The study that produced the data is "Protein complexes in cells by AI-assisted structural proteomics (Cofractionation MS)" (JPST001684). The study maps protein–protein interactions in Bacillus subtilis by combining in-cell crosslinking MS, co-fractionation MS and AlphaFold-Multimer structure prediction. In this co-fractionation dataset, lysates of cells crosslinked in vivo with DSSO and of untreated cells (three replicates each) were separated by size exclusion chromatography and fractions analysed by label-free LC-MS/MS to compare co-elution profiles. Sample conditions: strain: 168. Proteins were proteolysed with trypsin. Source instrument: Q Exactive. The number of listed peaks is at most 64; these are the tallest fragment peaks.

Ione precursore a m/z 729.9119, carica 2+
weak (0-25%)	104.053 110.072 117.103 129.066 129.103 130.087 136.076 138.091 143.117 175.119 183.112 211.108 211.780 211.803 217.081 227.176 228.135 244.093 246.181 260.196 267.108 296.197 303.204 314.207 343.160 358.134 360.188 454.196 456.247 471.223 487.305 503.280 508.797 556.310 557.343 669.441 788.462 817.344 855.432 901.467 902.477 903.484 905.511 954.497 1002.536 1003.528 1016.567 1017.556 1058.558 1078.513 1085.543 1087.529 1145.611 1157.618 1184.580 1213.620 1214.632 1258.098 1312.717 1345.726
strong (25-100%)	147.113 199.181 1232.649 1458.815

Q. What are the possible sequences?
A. LLSELDTRVEGVK
Chance of being right: 99%

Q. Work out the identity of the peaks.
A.
129.103: y1-H2O
130.087: y1-NH3
147.113: y1
199.181: a2
217.081: internal SE
227.176: b2
246.181: y2
296.197: b3-H2O
303.204: y3
314.207: b3
456.247: b8-NH3++
508.797: y9++
788.462: y7
903.484: y8
1016.567: y9
1145.611: y10
1213.620: b11
1214.632: y11-H2O
1232.649: y11
1312.717: b12
1345.726: y12
1458.815: prec

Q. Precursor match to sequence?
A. theoretical_mz=729.9118; error=+0.2 ppm.

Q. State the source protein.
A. Threonylcarbamoyladenosine tRNA methylthiotransferase MtaB (mtaB, P54462), residues 214 to 226.